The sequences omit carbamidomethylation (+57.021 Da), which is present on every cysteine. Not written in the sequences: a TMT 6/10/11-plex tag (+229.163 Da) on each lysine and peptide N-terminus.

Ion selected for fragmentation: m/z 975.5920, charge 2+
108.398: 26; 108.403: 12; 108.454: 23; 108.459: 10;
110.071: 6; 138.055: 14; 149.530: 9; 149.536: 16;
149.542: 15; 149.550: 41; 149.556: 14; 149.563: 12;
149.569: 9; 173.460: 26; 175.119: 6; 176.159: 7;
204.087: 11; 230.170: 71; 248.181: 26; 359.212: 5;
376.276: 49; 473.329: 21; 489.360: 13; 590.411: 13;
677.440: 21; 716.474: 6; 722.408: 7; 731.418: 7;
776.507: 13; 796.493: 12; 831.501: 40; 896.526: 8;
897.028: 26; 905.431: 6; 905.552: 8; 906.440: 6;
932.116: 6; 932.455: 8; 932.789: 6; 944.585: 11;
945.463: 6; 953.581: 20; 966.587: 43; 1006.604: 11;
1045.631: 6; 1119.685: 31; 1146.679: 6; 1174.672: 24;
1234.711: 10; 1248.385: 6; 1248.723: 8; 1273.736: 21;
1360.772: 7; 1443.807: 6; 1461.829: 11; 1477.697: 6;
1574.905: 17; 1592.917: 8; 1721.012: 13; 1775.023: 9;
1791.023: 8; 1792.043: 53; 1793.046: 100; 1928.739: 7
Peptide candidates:
1. EKDLTEVSTLK (99%)
Molecular formula: C78[13C]12H155N16[15N]3O27; Share of listed intensity explained: 43%; Bonds covered: 10 of 10; Protein's organism: Homo sapiens
Assignments: 230.170 tag ion | 359.212 b1 | 376.276 y1 | 489.360 y2 | 590.411 y3 | 677.440 y4 | 716.474 b2 | 722.408 b9-H2O++ | 731.418 b9++ | 776.507 y5 | 796.493 y10++ | 831.501 b3 | 905.552 y6 | 944.585 b4 | 966.587 p-H2O++ | 1006.604 y7 | 1045.631 b5 | 1119.685 y8 | 1146.679 a6 | 1174.672 b6 | 1234.711 y9 | 1273.736 b7 | 1360.772 b8 | 1443.807 b9-H2O | 1461.829 b9 | 1574.905 b10

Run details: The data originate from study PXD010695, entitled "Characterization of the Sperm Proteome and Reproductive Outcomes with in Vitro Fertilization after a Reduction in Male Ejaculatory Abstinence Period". Sample origin: Homo sapiens. Recorded for this sample: material: sperm from semen; clinical group: normal. Proteins were digested with trypsin. For these measurements the instrument was Orbitrap Fusion and fragmentation was done by HCD.